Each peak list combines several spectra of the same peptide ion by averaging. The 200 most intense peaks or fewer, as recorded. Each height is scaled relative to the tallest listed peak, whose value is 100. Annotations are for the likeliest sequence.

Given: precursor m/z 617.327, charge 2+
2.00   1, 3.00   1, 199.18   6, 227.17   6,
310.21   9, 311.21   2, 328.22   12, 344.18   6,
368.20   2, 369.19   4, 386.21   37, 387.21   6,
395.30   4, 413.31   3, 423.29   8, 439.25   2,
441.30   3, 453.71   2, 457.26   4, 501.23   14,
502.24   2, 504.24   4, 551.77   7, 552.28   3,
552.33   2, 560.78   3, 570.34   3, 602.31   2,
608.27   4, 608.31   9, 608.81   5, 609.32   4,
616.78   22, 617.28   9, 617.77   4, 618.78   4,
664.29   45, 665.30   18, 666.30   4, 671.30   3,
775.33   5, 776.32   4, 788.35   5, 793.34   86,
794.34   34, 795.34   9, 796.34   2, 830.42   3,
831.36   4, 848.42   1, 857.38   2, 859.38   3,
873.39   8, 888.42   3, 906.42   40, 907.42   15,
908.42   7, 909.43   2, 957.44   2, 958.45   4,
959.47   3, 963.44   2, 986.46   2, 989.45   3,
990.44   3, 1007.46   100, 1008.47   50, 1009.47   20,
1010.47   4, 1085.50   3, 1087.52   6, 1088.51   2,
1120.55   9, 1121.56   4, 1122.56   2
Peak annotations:
mz,ion
1007.46,y8
793.34,y6
1008.47,y8+i
664.29,y5
906.42,y7
386.21,y3
794.34,y6+i
1009.47,y8+2i
665.30,y5+i
907.42,y7+i
501.23,y4
328.22,b3
310.21,b3-H2O
608.31,parent-H2O^2
795.34,y6+2i
1120.55,y9
423.29,b4-H2O
908.42,y7+2i
551.77,y9-H2O^2
387.21,y3+i
227.17,b2
199.18,a2
344.18,int TIE
775.33,y6-H2O
608.81,parent-H2O^2+i
457.26,int ITIE
504.24,y8^2
776.32,y6-H2O+i
666.30,y5+2i
1121.56,y9+i
609.32,parent-H2O^2+2i
369.19,y3-NH3
1010.47,y8+3i
552.28,y9-H2O^2+i
441.30,b4
560.78,y9^2
570.34,b5
413.31,a4
990.44,y8-NH3
989.45,y8-H2O
830.42,b7-H2O
502.24,y4+i
552.33,b5-H2O
311.21,b3-H2O+i
796.34,y6+3i
368.20,y3-H2O
453.71,y7^2
909.43,y7+3i
1122.56,y9+2i
848.42,b7
Peptide: IITIEYDPNR
Confidence in the match: 0.99
Alternative assignments: none found
Modified residues: none; Formula: C55H88N14O18; Backbone bonds with an ion: 7 of 9; Source protein: Large ribosomal subunit protein uL2cz/uL2cy (rpl2-A, P17788); Protein's organism: Zea mays

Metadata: The sample under study is from Zea mays. The spectra were recorded with CID fragmentation.